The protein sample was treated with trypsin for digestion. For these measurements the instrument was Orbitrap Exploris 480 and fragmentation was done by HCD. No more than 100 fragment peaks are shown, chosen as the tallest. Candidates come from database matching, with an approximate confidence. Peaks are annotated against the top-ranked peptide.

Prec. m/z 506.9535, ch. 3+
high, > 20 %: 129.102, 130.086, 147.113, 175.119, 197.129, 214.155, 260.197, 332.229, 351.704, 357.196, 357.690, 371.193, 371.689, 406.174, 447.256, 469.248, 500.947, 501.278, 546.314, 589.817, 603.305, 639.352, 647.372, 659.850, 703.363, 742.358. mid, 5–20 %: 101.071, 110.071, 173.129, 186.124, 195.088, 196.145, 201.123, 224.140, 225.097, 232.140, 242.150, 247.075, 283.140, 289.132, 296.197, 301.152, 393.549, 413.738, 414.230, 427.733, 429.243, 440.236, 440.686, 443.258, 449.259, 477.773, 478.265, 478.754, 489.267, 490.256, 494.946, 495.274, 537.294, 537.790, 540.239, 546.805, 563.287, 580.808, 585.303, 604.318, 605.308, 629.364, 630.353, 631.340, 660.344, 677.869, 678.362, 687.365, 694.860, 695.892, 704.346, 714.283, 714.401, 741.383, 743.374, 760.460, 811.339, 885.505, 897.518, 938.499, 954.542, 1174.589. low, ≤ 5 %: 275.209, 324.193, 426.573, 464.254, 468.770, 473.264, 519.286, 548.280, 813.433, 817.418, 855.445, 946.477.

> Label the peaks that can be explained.
147.113 → y1 +K
275.209 → y2 +K
332.229 → y3 +G
447.256 → y4 +N(+0.98)
647.372 → y6 +TV
324.193 → y6^2
760.460 → y7 +I
897.518 → y8 +H
449.259 → y8^2
954.542 → y9 +G
477.773 → y9^2
589.817 → y11^2 +SH
393.549 → y11^3
639.352 → y12^2 +V
426.573 → y12^3
695.892 → y13^2 +L
242.150 → b2 +QL
129.102 → y1-18
130.086 → y1-17
429.243 → y4-18
629.364 → y6-18
630.353 → y6-17
468.770 → y9-18^2
537.294 → y10-18^2
537.790 → y10-17^2
580.808 → y11-18^2
224.140 → b2-18
548.280 → b5-17
604.318 → b6-18
605.308 → b6-17
741.383 → b7-18
742.358 → b7-17
371.193 → b7-18^2
371.689 → b7-17^2
855.445 → b8-17
427.733 → b8-18^2
478.265 → b9-18^2
478.754 → b9-17^2
585.303 → b11-18^2
677.869 → b13-18^2
678.362 → b13-17^2
101.071 → a1
214.155 → a2
500.947 → p-18^3
501.278 → p-17^3
173.129 → int TV-28
186.124 → int GK
195.088 → int HG
201.123 → int TV
225.097 → int SH
301.152 → int N(+0.98)GK
110.071 → Imm-H

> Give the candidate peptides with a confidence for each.
QLVSHGHITVN(+0.98)GKK [high, 99%]